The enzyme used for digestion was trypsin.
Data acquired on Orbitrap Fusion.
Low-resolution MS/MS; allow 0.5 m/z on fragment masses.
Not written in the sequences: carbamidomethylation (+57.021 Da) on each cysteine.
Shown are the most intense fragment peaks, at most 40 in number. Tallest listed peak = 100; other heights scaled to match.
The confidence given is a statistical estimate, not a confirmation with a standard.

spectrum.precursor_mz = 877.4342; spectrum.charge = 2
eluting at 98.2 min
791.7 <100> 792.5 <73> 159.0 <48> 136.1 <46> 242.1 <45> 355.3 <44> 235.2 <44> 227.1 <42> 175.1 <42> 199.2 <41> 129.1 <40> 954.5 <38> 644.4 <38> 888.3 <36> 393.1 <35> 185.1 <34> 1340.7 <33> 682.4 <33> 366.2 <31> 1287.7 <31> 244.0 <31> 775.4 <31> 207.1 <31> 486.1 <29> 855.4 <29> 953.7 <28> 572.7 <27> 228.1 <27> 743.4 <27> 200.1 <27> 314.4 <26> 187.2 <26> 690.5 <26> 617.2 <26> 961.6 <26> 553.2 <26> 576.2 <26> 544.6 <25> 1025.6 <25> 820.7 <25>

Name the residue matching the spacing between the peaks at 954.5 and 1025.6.
Difference 71.1, in line with alanine (A) (residue mass 71.0).

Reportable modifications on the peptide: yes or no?
Yes, it is modified: oxidation on M12.

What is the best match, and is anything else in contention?
LLQMGDAAVSLM(+15.99)DAFR
Estimated probability: 99%

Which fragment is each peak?
- 175.1: y1
- 199.2: a2
- 227.1: b2
- 355.3: b3
- 393.1: y3
- 486.1: b4
- 820.7: y15++
- 855.4: y7
- 954.5: y8
- 1025.6: y9